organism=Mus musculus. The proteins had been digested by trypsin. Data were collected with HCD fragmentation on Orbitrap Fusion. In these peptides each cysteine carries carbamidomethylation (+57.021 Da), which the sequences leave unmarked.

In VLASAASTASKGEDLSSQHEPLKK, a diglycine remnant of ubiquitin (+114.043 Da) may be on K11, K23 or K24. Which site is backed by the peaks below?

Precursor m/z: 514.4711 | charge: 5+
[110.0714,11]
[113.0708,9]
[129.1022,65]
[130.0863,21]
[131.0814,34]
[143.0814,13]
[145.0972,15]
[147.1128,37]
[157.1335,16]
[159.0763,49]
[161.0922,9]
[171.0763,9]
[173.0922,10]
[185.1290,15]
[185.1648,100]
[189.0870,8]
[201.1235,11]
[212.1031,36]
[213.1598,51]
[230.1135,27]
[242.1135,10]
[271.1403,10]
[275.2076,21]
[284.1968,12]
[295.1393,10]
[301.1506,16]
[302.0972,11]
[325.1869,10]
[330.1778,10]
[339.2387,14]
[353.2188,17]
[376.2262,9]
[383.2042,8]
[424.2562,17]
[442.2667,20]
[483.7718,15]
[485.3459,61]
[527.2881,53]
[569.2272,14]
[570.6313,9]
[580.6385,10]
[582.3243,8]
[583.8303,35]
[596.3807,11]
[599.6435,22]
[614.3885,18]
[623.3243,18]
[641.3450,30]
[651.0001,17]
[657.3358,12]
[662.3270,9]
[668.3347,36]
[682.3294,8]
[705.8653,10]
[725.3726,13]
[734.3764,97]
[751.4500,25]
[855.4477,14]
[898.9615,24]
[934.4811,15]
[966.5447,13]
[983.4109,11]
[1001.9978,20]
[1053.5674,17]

The signal assigned to y_4 at 485.3459, y_9++ at 527.2881 and y_13++ at 734.3764 is compatible with K11 and not with K23. y_4 at 485.3459, y_9++ at 527.2881 and y_13++ at 734.3764 will fit K11 but will not fit K24. Modification site K11, peptide VLASAASTASK[GG]GEDLSSQHEPLKK.

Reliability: near certain
Fragment annotation: y_1 at 147.1128, y_2 at 275.2076, y_4 at 485.3459, y_5 at 614.3885, y_6 at 751.4500, y_6++ at 376.2262, y_8 at 966.5447, y_8++ at 483.7718, y_9 at 1053.5674, y_9++ at 527.2881, y_10++ at 583.8303, y_11++ at 641.3450, y_12++ at 705.8653, y_13++ at 734.3764, y_14++ at 855.4477, y_14+++ at 570.6313, y_15++ at 898.9615, y_15+++ at 599.6435, y_16++ at 934.4811, y_16+++ at 623.3243, b_2 at 213.1598, b_3 at 284.1968, b_5 at 442.2667, y_1-H2O at 129.1022, y_1-NH3 at 130.0863, y_5-H2O at 596.3807, y_13-H2O++ at 725.3726, b_4-H2O at 353.2188, b_5-H2O at 424.2562, b_7-H2O at 582.3243, a_2 at 185.1648, internal-AS-CO at 131.0814, internal-AA at 143.0814, internal-TA-CO at 145.0972, internal-LA-CO at 157.1335, internal-AS at 159.0763, internal-ST-CO at 161.0922, internal-ST-H2O at 171.0763, internal-TA at 173.0922, internal-LA at 185.1290, internal-ST at 189.0870, internal-LS at 201.1235, internal-ASA-H2O at 212.1031, internal-ASA at 230.1135, internal-ASAA at 301.1506, internal-GED at 302.0972, internal-SK[GG] at 330.1778, internal-PLK at 339.2387, imm H at 110.0714